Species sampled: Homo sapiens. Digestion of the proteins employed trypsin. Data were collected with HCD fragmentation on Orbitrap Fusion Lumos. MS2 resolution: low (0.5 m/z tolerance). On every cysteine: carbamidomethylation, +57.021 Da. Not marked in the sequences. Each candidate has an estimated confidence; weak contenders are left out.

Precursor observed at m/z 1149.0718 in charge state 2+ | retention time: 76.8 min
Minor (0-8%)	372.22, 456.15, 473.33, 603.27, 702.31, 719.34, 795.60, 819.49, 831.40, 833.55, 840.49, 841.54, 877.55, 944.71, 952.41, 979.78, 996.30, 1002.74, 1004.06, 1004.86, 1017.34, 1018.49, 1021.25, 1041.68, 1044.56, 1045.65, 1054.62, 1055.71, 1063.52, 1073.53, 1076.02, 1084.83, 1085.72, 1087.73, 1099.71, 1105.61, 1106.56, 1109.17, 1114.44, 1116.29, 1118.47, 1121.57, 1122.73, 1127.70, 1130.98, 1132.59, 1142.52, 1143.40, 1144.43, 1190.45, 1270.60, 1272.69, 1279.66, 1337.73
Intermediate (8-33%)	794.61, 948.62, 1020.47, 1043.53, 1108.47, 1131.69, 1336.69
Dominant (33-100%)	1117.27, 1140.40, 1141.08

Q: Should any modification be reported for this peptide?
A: Yep: oxidation on M17.

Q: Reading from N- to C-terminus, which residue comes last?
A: Residue: lysine (K).

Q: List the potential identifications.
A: QSGEAFVELGSEDDVKM[Oxidation]ALKK [confident]

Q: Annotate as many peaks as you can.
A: b5-17 (456.15) | b5 (473.33) | b6-17 (603.27) | b7-17 (702.31) | b7 (719.34) | b8-17 (831.40) | y7 (833.55) | y8 (948.62) | y9-18 (1045.65) | y9 (1063.52) | b11 (1105.61) | parent-18^2 (1140.40) | y11 (1279.66) | y12 (1336.69) | y12 isotope (1337.73)

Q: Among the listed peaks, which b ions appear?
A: b5, b7 and b11.

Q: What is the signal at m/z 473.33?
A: The peak at m/z 473.33 is assigned to b5, which represents the first 5 residues (QSGEA), charge 1+.

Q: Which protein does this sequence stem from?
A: Heterogeneous nuclear ribonucleoprotein F (HNRNPF, P52597), residues 53 to 73.

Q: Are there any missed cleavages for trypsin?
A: 2 missed, following K16 and K20.